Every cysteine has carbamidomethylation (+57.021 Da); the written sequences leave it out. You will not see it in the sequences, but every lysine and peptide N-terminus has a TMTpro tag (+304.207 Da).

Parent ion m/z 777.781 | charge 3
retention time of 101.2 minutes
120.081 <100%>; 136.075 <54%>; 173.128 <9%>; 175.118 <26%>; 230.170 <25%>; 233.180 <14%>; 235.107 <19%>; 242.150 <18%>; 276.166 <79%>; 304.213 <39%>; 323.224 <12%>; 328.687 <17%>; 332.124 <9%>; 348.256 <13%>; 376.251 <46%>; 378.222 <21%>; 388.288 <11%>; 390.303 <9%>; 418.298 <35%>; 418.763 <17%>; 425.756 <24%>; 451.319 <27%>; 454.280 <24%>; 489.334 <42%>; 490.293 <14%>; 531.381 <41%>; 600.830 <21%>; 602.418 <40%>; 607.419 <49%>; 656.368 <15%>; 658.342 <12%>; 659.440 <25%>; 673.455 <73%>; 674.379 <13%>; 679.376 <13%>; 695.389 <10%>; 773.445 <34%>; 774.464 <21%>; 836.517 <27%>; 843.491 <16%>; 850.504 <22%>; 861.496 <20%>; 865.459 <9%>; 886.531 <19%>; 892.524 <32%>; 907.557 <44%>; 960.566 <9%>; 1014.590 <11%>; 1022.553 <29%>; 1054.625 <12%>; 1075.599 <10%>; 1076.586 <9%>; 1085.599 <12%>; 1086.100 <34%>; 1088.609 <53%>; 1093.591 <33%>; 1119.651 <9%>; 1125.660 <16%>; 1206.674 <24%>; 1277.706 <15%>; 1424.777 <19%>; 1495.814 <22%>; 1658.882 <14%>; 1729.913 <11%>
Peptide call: ALLAYAFALAGN(deam)QDKR 98%
Monoisotopic mass: 2330.3244 Da
Intensity explained: 53%
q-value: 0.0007
Source protein: Alpha-2-macroglobulin (A2M, P01023)
Assigned peaks:
120.081 <100%> [imm F]; 136.075 <54%> [imm Y]; 173.128 <9%> [?]; 175.118 <26%> [y1]; 230.170 <25%> [?]; 233.180 <14%> [?]; 235.107 <19%> [AY internal]; 242.150 <18%> [LAG internal]; 276.166 <79%> [?]; 304.213 <39%> [y2++]; 323.224 <12%> [?]; 328.687 <17%> [?]; 332.124 <9%> [?]; 348.256 <13%> [a1]; 376.251 <46%> [b1]; 378.222 <21%> [?]; 388.288 <11%> [?]; 390.303 <9%> [?]; 418.298 <35%> [?]; 418.763 <17%> [?]; 425.756 <24%> [y4++]; 451.319 <27%> [?]; 454.280 <24%> [?]; 489.334 <42%> [b2]; 490.293 <14%> [?]; 531.381 <41%> [?]; 600.830 <21%> [?]; 602.418 <40%> [b3]; 607.419 <49%> [y2]; 656.368 <15%> [?]; 658.342 <12%> [?]; 659.440 <25%> [?]; 673.455 <73%> [b4]; 674.379 <13%> [?]; 679.376 <13%> [?]; 695.389 <10%> [?]; 773.445 <34%> [?]; 774.464 <21%> [?]; 836.517 <27%> [b5]; 843.491 <16%> [?]; 850.504 <22%> [y4]; 861.496 <20%> [?]; 865.459 <9%> [y13++]; 886.531 <19%> [?]; 892.524 <32%> [?]; 907.557 <44%> [b6]; 960.566 <9%> [?]; 1014.590 <11%> [?]; 1022.553 <29%> [y6]; 1054.625 <12%> [b7]; 1075.599 <10%> [?]; 1076.586 <9%> [?]; 1085.599 <12%> [?]; 1086.100 <34%> [?]; 1088.609 <53%> [?]; 1093.591 <33%> [y7]; 1119.651 <9%> [?]; 1125.660 <16%> [b8]; 1206.674 <24%> [y8]; 1277.706 <15%> [y9]; 1424.777 <19%> [y10]; 1495.814 <22%> [y11]; 1658.882 <14%> [y12]; 1729.913 <11%> [y13]

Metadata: organism=Homo sapiens. The peptides come from proteins digested with trypsin. Measured on Orbitrap Exploris 480 (HCD).